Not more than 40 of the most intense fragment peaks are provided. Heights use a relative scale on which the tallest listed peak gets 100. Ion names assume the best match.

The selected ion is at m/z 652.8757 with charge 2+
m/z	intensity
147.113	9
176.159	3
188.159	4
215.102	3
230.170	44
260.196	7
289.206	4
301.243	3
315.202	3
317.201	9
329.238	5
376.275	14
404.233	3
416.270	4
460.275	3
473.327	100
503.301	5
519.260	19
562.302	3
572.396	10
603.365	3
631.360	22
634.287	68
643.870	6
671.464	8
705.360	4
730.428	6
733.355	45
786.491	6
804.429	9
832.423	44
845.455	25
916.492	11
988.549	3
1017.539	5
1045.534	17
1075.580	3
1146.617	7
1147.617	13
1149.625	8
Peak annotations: 376.275 is y1 +K(tmt); 473.327 is y2 +P; 572.396 is y3 +V; 671.464 is y4 +V; 786.491 is y5 +D; 988.549 is y7 +SD; 317.201 is b1 +(tmt)-S; 404.233 is b2 +S; 519.260 is b3 +D; 634.287 is b4 +D; 733.355 is b5 +V; 832.423 is b6 +V; 289.206 is a1; 705.360 is a5; 804.429 is a6; 643.870 is precursor-H2O 2+; 215.102 is int DV; 230.170 is tag ion
Best match: (tmt)-SSDDVVPK(tmt)
Est. probability: 0.99
PTMs: a TMT 6/10/11-plex tag on the N-terminus and a TMT 6/10/11-plex tag on K8
Explained intensity: 70%
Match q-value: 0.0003
From protein: Ribosome biogenesis protein BRX1 homolog (CG11583, Q9VZE6)
Position in protein: 32-39
Protein's organism: Drosophila melanogaster
Order not shown by the fragments: none

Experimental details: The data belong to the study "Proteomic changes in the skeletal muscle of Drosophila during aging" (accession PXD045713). The origin of the sample is Drosophila melanogaster. Experimental condition: run type: fraction series; strain: w1118; material: thorax (skeletal muscle), male; mixed conditions: age 1 week and 8 weeks; fraction: 4. The digesting enzyme was trypsin. Spectra were acquired by HCD fragmentation; the instrument was Orbitrap Fusion.